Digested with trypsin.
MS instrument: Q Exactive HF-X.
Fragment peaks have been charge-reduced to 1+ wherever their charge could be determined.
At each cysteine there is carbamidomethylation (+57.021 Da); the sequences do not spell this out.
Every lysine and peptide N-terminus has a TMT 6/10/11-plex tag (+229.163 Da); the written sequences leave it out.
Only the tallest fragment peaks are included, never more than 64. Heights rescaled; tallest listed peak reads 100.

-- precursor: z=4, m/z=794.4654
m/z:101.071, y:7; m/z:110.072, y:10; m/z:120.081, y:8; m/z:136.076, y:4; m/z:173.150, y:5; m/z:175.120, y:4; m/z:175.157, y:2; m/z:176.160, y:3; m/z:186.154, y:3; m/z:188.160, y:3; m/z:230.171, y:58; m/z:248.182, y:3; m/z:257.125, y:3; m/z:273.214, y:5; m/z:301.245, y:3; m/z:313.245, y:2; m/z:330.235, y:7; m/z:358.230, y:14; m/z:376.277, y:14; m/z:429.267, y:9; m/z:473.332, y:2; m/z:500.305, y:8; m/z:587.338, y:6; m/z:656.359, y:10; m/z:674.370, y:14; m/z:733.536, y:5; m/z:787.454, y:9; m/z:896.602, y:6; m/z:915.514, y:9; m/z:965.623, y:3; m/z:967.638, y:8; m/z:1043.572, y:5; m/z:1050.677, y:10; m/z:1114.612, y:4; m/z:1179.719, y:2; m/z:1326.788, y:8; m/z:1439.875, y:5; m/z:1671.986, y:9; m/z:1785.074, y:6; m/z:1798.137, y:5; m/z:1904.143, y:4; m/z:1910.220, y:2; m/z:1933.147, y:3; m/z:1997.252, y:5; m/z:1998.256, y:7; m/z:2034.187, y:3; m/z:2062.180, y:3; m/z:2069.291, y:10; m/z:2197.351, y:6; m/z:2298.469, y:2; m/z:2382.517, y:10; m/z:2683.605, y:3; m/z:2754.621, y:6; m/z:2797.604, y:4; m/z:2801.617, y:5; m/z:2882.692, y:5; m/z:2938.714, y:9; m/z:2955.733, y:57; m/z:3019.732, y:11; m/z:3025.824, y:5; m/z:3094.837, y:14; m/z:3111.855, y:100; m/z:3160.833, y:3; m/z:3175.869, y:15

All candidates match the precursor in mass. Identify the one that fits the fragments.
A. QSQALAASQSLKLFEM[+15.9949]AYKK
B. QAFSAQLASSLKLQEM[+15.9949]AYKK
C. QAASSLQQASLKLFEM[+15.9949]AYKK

QAASSLQQASLKLFEM[+15.9949]AYKK, listed as C.

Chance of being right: 0.99
Peak identities: 230.171 = tag ion, 358.230 = b1, 674.370 = b5, 376.277 = y1, 656.359 = b5-H2O, 1050.677 = y5-CH4SO, 1671.986 = b12, 787.454 = b6, 915.514 = b7, 429.267 = b2, 967.638 = y4, 500.305 = b3, 1326.788 = y7-CH4SO, 120.081 = immonium F, 101.071 = immonium Q, 1998.256 = y11-CH4SO M+1, 330.235 = a1, 587.338 = b4, 1785.074 = b13, 896.602 = y3, 1439.875 = y8-CH4SO, 733.536 = y2, 1043.572 = b8, 1997.252 = y11-CH4SO, 1114.612 = b9, 136.076 = immonium Y, 1179.719 = y6-CH4SO, 1910.220 = y10-CH4SO